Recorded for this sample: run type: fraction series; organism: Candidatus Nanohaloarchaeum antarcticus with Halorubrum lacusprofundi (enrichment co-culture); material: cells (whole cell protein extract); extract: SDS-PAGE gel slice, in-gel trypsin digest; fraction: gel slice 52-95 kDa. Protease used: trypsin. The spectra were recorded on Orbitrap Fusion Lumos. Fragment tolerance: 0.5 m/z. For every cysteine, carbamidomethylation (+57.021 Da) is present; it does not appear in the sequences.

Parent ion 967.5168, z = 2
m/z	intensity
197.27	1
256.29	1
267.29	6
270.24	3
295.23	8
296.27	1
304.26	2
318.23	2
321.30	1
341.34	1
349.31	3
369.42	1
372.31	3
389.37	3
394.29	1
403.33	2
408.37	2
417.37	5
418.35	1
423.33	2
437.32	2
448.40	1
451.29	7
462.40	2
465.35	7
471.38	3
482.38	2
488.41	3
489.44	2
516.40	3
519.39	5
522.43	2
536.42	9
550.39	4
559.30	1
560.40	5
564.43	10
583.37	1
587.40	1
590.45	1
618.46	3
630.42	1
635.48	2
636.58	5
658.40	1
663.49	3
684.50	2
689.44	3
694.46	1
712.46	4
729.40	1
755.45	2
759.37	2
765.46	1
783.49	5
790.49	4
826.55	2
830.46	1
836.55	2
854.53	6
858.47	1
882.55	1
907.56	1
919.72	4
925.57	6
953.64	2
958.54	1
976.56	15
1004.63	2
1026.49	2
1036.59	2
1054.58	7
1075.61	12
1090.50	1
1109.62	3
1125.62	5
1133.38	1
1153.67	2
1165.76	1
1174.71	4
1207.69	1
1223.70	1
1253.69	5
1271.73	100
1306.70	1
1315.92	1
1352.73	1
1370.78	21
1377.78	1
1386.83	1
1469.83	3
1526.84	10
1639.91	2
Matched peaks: a2 at 267.29, b2 at 295.23, y9-H2O++ at 451.29, b4 at 465.35, y5-H2O at 471.38, a5 at 536.42, y6 at 560.40, b5 at 564.43, a6 at 635.48, y13++ at 636.58, b6 at 663.49, y7 at 689.44, y8 at 790.49, y10 at 976.56, y11 at 1075.61, y12 at 1174.71, y13-H2O at 1253.69, y13 at 1271.73, y14 at 1370.78, y15 at 1469.83, y16 at 1526.84, y17 at 1639.91
Peptide: FFIGVVPVVGETEAAAEAK
How sure: 99%
PTMs: none; Formula: C90H140N20O27; Calculated mass: 1933.0197 Da; Intensity explained: 61%; Bonds covered: 11 of 18; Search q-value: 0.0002; Precursor neutral mass: 1933.019 Da; Residues the ladder does not order: G10-E11, A14-K19